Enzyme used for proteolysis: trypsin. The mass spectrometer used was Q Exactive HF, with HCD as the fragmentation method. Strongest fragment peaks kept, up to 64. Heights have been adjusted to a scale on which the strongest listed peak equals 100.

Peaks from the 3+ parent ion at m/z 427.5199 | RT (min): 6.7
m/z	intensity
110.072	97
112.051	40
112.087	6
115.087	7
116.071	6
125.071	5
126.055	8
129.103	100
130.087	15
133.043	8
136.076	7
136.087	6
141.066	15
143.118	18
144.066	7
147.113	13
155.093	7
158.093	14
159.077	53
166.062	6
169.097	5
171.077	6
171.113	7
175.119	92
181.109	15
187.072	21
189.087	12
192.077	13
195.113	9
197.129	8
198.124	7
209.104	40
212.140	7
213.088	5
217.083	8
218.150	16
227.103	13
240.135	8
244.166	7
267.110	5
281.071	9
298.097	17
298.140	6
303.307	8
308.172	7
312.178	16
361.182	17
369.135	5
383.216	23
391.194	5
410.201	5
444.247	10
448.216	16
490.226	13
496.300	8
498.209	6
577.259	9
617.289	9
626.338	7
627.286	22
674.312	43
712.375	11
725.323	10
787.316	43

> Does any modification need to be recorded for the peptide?
Yes, report carbamidomethylation on C6.

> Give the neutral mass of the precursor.
M = (m/z − 1.00728) × 3 = 1279.538 Da.

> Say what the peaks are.
175.119 y1, 361.182 y3, 490.226 y4, 627.286 y5, 787.316 y6, 498.209 y8 2+, 187.072 b2, 158.093 y1-NH3, 159.077 a2, 308.172 int VAH, 369.135 int AHC(cam), 110.072 imm(H), 112.087 imm(R-NH3), 133.043 imm(C(cam))

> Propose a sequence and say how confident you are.
DAVAHC(cam)HEADR - almost certain

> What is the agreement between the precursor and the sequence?
A theoretical m/z of 427.5194 puts the error at +1.2 ppm.

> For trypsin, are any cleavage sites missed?
Missed cleavages: none.